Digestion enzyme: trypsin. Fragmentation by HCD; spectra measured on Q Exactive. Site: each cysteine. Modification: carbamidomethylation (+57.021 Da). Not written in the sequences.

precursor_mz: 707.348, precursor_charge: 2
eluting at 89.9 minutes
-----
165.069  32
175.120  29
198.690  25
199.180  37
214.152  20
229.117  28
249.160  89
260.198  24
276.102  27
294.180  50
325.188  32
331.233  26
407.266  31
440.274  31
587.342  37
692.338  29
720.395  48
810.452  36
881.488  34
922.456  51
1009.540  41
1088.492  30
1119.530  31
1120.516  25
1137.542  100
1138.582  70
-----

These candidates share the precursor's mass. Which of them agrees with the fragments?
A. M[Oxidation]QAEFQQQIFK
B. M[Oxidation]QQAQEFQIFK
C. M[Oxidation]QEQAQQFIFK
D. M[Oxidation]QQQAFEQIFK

(C)

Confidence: confident, 99%
Fragment ions: 276.102 -> b2, 294.180 -> y2, 407.266 -> y3, 810.452 -> y6, 881.488 -> y7, 1009.540 -> y8, 1120.516 -> b9, 1138.582 -> y9